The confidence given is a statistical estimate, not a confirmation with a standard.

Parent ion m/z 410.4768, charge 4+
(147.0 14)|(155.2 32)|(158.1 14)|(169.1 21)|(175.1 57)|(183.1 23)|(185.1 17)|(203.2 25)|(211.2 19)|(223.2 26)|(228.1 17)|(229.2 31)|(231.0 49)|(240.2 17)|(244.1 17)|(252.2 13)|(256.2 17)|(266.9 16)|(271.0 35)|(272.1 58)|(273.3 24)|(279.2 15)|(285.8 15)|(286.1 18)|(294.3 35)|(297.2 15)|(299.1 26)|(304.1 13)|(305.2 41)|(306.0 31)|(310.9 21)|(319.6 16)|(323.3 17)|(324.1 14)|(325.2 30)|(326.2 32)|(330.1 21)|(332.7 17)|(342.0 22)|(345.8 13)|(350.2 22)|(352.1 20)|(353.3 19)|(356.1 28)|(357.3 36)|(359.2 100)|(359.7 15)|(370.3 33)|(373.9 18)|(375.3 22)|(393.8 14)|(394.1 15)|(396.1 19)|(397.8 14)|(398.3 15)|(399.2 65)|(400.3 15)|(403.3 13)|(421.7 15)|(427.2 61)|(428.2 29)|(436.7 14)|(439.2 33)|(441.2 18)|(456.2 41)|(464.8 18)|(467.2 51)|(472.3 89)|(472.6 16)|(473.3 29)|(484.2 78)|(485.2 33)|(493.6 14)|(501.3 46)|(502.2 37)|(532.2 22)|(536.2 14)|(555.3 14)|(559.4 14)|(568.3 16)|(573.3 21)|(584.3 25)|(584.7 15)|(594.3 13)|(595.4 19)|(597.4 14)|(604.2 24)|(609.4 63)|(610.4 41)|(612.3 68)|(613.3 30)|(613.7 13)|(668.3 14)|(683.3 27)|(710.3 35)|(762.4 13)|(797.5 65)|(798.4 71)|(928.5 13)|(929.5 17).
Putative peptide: RVNGGQVMSTHIIAR
Conf.: 0.99
Mods: none | Theoretical neutral mass: 1637.8784 Da | Explained intensity: 34% | Cleavages seen: 12 of 14 | From protein: Carboxysome shell protein CcmK (ccmK, Q10XY1) | Organism: Trichodesmium erythraeum | Neutral mass: 1637.878 Da
Fragment ions: y3 359.2, y4 472.3, b5 484.2, b6 612.3, y7 797.5, y7(2+) 399.2, y5 609.4, b4 427.2, y1 175.1, y5(2+) 305.2, y6 710.3, b5 iso1 485.2, b3 370.3, b6 iso1 613.3, y8(2+) 464.8, y2-H2O or a2 228.1, b9 929.5, b2 256.2, b8(2+) 421.7, y8 928.5, b6-H2O 594.3

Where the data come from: This one is from Trichodesmium erythraeum IMS101. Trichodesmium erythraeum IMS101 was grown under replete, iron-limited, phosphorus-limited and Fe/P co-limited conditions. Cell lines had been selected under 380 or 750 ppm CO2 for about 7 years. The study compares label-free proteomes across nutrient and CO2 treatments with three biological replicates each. Enzyme used for proteolysis: trypsin. Recorded on Orbitrap Fusion. Low-resolution MS/MS; allow 0.5 m/z on fragment masses.